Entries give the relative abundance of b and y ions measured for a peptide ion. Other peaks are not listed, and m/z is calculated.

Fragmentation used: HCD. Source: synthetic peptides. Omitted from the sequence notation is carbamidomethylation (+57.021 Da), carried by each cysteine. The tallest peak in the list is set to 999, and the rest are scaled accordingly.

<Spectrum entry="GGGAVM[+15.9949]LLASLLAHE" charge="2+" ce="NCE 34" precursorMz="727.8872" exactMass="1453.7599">
<mz>243.109 853.478 469.241 172.072 966.562 582.325 342.177 1113.597 489.213 602.297 1212.666 285.119 740.394 115.050</mz>
<intensity>999 460 380 350 330 270 240 230 110 70 50 30 30 20</intensity>
<label>"b4" "y8" "y4" "b3" "y9" "y5" "b5" "y10" "b6" "b7" "y11" "y2" "y7" "b2"</label>
</Spectrum>

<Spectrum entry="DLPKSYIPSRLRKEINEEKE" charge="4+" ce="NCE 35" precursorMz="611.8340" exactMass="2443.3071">
<mz>148.060 664.357 739.406 276.155 707.055 229.118 996.031 723.727 405.198 814.442 680.713 914.498 1060.079 722.399 635.346 766.425 952.515 543.297 541.298 561.990 842.481 870.984 580.992 704.361 534.241 579.319 637.699 817.445 899.023</mz>
<intensity>999 739 599 480 360 330 330 190 150 110 100 80 80 70 60 60 60 50 40 40 40 40 30 30 20 20 20 20 20</intensity>
<label>"y1" "y16+++" "y18+++" "y2" "y17+++" "b2" "y16++" "b18+++" "y3" "y13++" "b17+++" "b8" "y17++" "y11++" "y15+++" "b19+++" "y15++" "y13+++" "b5" "b14+++" "b14++" "y14++" "y14+++" "b6" "y4" "b10++" "b16+++" "b7" "b15++"</label>
</Spectrum>

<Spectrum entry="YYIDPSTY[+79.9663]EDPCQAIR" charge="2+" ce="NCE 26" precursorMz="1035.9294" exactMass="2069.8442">
<mz>758.811 327.134 744.382 1516.614 816.324 555.245 859.409 1631.641 988.452 175.119 872.866 1231.481 440.218 1332.529 1419.561 359.240 1327.477 288.203 652.298 666.768 710.284 739.330 840.377 954.398 1083.407</mz>
<intensity>999 480 480 290 250 200 100 90 80 70 70 70 60 60 60 50 50 40 20 20 20 20 20 20 20</intensity>
<label>"y12++" "b2" "y6" "y12" "y13++" "b4" "y7" "y13" "y8" "y1" "y14++" "y9" "b3" "y10" "y11" "y3" "b10" "y2" "b5" "y10++" "y11++" "b6" "b7" "y15++" "b8"</label>
</Spectrum>

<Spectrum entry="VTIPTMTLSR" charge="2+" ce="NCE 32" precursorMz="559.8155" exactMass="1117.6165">
<mz>805.424 403.215 708.371 201.123 607.323 918.508 476.283 459.758 1019.555 175.119 375.235</mz>
<intensity>999 360 130 120 110 90 50 40 30 20 10</intensity>
<label>"y7" "y7++" "y6" "b2" "y5" "y8" "y4" "y8++" "y9" "y1" "y3"</label>
</Spectrum>